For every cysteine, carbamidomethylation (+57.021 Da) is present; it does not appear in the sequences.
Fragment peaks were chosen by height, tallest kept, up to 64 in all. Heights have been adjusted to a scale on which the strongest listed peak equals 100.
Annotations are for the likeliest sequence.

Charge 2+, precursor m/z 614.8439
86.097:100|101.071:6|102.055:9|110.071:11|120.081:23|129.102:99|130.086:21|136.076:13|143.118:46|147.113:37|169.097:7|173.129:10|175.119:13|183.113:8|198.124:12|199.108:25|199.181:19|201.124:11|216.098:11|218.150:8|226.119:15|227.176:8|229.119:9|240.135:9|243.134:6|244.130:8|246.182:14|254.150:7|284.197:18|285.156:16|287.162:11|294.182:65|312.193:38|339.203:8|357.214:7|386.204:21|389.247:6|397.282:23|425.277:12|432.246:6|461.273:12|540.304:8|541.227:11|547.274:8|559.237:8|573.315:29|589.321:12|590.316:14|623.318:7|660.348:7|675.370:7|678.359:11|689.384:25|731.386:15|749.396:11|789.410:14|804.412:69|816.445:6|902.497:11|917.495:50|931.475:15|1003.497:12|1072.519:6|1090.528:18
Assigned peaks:
* 86.10 = Imm-L/I
* 129.10 = y1-H2O
* 130.09 = y1-NH3
* 147.11 = y1
* 199.18 = internal LI-CO
* 201.12 = y2-NH3
* 218.15 = y2
* 227.18 = internal LI
* 229.12 = internal ID
* 244.13 = internal N(deam)K
* 357.21 = internal N(deam)KL
* 689.38 = y6
* 804.41 = y7
* 917.50 = y8
Rank 1: (ac)-RLIDDN(deam)KLAK
Chance of being right: 90%
Next best: n/a
PTMs: acetylation on the N-terminus and deamidation on N6 | Chemical formula: C53H93N15O18 | Theoretical neutral mass: 1227.6823 Da | Precursor error: -7.4 ppm | Matched intensity: 40% | Measured neutral mass: 1227.673 Da

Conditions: Source species: Borreliella burgdorferi. Experimental condition: run type: fraction series; strain: B31-5A4; extract: total proteome, high pH reversed-phase fractionation; fraction: fraction 10.